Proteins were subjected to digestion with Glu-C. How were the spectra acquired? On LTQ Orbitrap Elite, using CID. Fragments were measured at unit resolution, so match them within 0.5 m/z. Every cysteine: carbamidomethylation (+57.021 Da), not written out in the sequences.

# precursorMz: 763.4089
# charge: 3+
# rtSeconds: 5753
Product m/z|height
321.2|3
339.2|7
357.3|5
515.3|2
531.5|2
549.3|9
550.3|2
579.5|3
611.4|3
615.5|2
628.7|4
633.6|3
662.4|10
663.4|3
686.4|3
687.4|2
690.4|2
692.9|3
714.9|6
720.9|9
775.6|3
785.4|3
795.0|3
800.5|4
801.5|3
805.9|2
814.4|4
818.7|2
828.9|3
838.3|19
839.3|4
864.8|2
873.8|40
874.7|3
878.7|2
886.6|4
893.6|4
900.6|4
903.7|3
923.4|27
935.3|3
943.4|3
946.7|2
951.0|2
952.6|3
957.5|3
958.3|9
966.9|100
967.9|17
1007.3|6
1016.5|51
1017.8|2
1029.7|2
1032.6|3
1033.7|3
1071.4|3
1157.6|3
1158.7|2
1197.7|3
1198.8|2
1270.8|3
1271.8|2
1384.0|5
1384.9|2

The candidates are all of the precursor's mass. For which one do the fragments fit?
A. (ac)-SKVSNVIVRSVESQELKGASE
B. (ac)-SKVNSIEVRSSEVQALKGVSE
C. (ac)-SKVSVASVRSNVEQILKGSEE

Answer C: (ac)-SKVSVASVRSNVEQILKGSEE. b and y ions matched in the spectrum: 5 for A, 6 for B and 17 for C.

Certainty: 0.99
Labelled peaks: 357.3 [b3], 549.3 [y5], 550.3 [y5 13C], 579.5 [b11²⁺], 662.4 [y6], 663.4 [y6 13C], 775.6 [y7], 800.5 [b8], 838.3 [y15²⁺], 873.8 [y16²⁺], 903.7 [y8], 923.4 [y17²⁺], 966.9 [y18²⁺], 1032.6 [y9], 1157.6 [b11], 1158.7 [b11 13C]